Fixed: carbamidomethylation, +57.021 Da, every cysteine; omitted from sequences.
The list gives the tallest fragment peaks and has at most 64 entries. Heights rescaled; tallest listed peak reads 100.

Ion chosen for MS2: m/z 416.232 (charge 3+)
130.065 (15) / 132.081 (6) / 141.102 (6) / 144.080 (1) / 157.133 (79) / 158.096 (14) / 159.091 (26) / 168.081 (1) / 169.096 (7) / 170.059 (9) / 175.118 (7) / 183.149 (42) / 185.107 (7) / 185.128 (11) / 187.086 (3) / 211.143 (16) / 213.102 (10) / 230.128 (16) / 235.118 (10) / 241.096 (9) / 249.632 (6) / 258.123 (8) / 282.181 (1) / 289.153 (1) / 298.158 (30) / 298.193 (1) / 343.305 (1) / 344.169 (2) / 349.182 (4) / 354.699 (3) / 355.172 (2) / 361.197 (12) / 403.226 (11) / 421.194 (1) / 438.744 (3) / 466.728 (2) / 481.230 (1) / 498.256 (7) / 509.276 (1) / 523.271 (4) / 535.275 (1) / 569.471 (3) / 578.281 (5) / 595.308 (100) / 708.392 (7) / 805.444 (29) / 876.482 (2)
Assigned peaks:
y1 +R 175.118
y2 +W 361.197
y3 +H 498.256
y3^2 249.632
y4 +P 595.308
y4^2 298.158
y5 +L 708.392
y5^2 354.699
y6 +P 805.444
y6^2 403.226
y7 +A 876.482
y7^2 438.744
b2 +AI 185.128
y2-NH3 344.169
y3-NH3 481.230
y4-NH3 578.281
y8-NH3^2 523.271
a2 157.133
int(AP-CO) 141.102
int(AP) 169.096
int(PL-CO) 183.149
int(PL) 211.143
int(WA-CO) 230.128
int(PH) 235.118
int(WA) 258.123
int(APL) 282.181
int(PHW) 421.194
immonium W 159.091
Proposed sequence: AIWAPLPHWR
Confidence in the match: almost certain, 99%
Lower-ranked matches: n/a
PTMs: none
Monoisotopic mass: 1245.6771 Da
Explained intensity: 83%
Bonds covered: 8 of 9
Protein's organism: Homo sapiens
Precursor neutral mass: 1245.674 Da
Order not shown by the fragments: A1-I2

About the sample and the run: Sample: Homo sapiens. The fragments were produced by HCD.